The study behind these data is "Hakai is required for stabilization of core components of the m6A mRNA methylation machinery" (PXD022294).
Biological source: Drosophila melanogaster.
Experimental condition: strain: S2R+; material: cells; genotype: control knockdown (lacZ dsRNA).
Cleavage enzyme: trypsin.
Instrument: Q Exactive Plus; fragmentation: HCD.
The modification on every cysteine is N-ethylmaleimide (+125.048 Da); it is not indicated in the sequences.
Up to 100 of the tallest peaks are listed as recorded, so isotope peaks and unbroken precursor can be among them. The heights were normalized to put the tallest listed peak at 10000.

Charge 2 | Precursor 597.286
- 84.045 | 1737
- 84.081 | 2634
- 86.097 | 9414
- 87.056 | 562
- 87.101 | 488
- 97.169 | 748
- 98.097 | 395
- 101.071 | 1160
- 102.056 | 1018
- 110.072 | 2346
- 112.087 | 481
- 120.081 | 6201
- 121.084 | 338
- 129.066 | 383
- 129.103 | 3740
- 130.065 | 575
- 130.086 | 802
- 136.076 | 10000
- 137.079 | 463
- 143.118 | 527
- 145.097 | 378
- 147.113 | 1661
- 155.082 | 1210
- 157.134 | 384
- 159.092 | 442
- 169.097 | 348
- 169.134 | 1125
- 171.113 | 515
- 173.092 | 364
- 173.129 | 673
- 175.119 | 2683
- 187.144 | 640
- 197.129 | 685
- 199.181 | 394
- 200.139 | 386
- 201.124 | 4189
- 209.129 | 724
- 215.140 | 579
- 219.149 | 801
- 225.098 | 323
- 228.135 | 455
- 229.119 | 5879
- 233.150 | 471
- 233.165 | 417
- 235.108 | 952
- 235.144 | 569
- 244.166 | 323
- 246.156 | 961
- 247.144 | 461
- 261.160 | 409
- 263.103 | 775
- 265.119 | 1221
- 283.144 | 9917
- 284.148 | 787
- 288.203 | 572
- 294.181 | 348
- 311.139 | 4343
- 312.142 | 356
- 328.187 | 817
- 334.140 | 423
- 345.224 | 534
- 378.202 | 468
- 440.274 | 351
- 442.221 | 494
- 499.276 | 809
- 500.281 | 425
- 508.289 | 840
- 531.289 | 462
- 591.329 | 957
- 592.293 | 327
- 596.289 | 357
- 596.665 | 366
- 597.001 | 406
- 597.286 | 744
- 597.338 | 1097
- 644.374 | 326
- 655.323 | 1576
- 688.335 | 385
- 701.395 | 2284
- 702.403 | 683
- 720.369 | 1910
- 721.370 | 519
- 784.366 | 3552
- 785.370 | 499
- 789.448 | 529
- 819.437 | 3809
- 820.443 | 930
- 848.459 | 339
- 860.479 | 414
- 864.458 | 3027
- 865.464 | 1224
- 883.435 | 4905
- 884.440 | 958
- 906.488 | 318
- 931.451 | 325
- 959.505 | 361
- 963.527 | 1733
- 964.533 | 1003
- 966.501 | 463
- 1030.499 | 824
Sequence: YFVEM[Oxidation]YVAR
How sure: secure
Theoretical neutral mass: 1192.5587 Da
Explained intensity: 47%
Cleavages seen: 8 of 8
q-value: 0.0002
Precursor neutral mass: 1192.557 Da
Stretches of unproven order: none
Peak identities:
imm(E-H2O) 84.045
imm(E) 102.056
imm(R-NH3) 112.087
imm(F) 120.081
imm(F) isotope 121.084
imm(Y) 136.076
imm(Y) isotope 137.079
y1 175.119
y2 246.156
a2 283.144
a2 isotope 284.148
b2 311.139
b2 isotope 312.142
y3 345.224
y7^2+ 442.221
y4 508.289
y5-CH4SO 591.329
prec^2+ 597.286
y5 655.323
y6-CH4SO 720.369
y6-CH4SO isotope 721.370
y6 784.366
y6 isotope 785.370
y7-CH4SO 819.437
y7-CH4SO isotope 820.443
y7 883.435
y7 isotope 884.440
y8-CH4SO 966.501
y8 1030.499